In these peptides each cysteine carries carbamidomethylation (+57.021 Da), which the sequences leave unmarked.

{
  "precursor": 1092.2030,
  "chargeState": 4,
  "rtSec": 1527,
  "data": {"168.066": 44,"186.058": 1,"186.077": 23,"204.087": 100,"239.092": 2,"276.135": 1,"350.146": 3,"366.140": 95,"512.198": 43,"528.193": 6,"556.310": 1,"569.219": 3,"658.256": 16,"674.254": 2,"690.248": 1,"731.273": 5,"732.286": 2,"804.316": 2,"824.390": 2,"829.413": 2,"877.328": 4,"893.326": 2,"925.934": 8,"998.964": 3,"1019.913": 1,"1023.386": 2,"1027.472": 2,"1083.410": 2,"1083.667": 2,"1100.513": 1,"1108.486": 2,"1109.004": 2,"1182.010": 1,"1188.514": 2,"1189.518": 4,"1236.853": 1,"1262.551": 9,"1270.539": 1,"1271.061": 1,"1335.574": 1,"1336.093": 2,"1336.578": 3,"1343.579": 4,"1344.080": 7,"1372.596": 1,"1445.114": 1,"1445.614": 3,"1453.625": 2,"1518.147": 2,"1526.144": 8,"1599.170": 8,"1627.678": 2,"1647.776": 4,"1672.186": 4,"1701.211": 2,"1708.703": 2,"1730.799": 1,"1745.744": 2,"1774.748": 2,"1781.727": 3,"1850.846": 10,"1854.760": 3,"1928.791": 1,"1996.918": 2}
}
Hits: {"LAFQNMNGSEYFVK plus an N-glycan near 2718 Da; its composition is open": "90%"}
Fragment ions:
168.066 → HexNAc-2H2O
186.077 → HexNAc-H2O
204.087 → HexNAc
276.135 → int. FQ
366.140 → HexHexNAc
528.193 → Hex2HexNAc
556.310 → y4
824.390 → Y0^2
829.413 → y7
925.934 → Y1^2
1027.472 → Y2^2
1108.486 → Y3^2
1188.514 → y10
1189.518 → Y4^2
1270.539 → Y5^2
1647.776 → Y0
1850.846 → Y1

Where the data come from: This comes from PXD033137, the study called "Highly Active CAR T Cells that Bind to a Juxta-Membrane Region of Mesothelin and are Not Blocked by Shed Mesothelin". Species: Homo sapiens. Conditions of this sample: extract: anti-MSLN affinity-purified shed MSLN, trypsin digest; fraction: pooled fractions. The digestion used trypsin. MS/MS acquired on Orbitrap Fusion.